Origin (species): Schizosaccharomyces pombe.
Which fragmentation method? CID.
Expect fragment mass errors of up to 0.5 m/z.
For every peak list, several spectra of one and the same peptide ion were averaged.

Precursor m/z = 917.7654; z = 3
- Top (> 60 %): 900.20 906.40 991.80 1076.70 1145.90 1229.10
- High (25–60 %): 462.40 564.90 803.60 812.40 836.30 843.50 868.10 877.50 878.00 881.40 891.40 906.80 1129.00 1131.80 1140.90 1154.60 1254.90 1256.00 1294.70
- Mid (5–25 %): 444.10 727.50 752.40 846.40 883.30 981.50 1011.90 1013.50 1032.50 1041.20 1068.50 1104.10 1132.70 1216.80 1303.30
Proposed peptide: GGQTQQAVEVHTDANSPEENNTPVTK
Confidence: 90%
Molecular formula: C112H179N35O46; Calculated mass: 2750.2743 Da; Matched intensity: 41%; Bonds covered: 10 of 25; Protein: SAGA complex subunit Spt7 (spt7, P87152); Location: 460-485; Protein's organism: Schizosaccharomyces pombe
Ions assigned: [(444.10, "y4"), (564.90, "y10^2"), (752.40, "b8-H2O"), (803.60, "y22^3 or b16-H2O^2"), (812.40, "b16^2"), (877.50, "y16^2"), (881.40, "b9-H2O"), (991.80, "y18^2"), (1013.50, "y9-H2O"), (1041.20, "y19^2"), (1076.70, "y20^2"), (1104.10, "b21^2"), (1140.90, "y21^2"), (1154.60, "b22^2"), (1254.90, "y23^2"), (1303.30, "b25^2")]